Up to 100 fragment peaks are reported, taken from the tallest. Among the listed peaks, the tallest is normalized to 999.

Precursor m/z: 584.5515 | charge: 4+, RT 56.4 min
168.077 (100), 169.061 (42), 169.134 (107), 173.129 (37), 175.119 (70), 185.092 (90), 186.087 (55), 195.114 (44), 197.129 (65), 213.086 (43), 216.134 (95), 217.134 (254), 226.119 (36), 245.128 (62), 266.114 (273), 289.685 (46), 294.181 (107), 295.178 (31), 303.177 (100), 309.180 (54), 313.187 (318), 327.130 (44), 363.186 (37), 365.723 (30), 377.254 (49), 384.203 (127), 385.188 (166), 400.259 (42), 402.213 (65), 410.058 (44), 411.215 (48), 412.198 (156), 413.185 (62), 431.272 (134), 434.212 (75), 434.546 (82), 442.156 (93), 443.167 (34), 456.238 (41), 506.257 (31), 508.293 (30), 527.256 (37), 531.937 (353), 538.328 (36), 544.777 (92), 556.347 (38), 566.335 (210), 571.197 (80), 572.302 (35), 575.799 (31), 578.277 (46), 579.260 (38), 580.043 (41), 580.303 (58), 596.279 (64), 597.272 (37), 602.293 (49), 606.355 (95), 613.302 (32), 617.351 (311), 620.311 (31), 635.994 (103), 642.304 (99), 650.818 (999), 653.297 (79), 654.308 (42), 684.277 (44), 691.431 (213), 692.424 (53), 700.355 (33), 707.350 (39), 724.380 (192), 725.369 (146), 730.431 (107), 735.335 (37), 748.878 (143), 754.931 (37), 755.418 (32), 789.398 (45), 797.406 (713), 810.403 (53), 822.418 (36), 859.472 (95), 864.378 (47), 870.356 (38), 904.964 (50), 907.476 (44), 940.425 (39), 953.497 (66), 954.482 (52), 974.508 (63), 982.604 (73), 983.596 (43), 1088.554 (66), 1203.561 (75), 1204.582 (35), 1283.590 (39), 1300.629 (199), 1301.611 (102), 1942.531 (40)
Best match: QGPFPSKPPVPDNDEIWKQR (secure)
Backbone bonds with an ion: 16 of 19
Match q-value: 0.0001
From protein: Protein PRRC2C (Prrc2c, Q3TLH4)
Residues the ladder does not order: Q1-G2, P3-F4, S6-K7
Peak identities: y1 (175.119) | y2 (303.177) | y3 (431.272) | y4 (617.351) | y4^2 (309.180) | y5 (730.431) | y5^2 (365.723) | y6 (859.472) | y7 (974.508) | y8 (1088.554) | y8^2 (544.777) | y9 (1203.561) | y9^2 (602.293) | y10 (1300.629) | y10^2 (650.818) | y10^3 (434.212) | y11^2 (700.355) | y12^2 (748.878) | y13^2 (797.406) | y13^3 (531.937) | y15^2 (904.964) | y16^2 (953.497) | y16^3 (635.994) | b2 (186.087) | b5 (527.256) | y10-NH3 (1283.590) | y10-NH3^2 (642.304) | b2-H2O (168.077) | b2-NH3 (169.061) | b3-NH3 (266.114) | b4-H2O (412.198) | b4-NH3 (413.185) | b6-H2O (596.279) | b6-NH3 (597.272) | b7-H2O (724.380) | b7-NH3 (725.369) | b7-NH3^2 (363.186) | b8-NH3 (822.418) | b8-H2O^2 (411.215) | precursor-H2O^4 (580.043) | precursor-NH3^4 (580.303) | internal PV-CO (169.134) | internal PS (185.092) | internal PP (195.114) | internal PV (197.129) | internal PD (213.086) | internal SK (216.134) | internal PF-CO (217.134) | internal PF (245.128) | internal PPV (294.181) | internal PSK-H2O (295.178) | internal PSK (313.187) | internal PDN (327.130) | internal PDND (442.156) | internal PPVPD (506.257) | internal PDNDE (571.197) | y10^3 13C (434.546)

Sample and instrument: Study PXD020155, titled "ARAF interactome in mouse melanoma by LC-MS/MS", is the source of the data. Sample from Mus musculus. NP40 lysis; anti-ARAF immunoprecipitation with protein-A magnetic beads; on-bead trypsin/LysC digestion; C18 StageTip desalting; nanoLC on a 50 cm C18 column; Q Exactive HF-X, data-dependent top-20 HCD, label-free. The sample: strain: NRAS-mutated mouse melanoma cells; material: cultured melanoma cells; medium: HAM F-12 with 10% fetal bovine serum; extract: anti-ARAF immunoprecipitation, on-bead tryptic digest. Proteins were proteolysed with trypsin. Instrument = Q Exactive HF-X; fragmentation = HCD.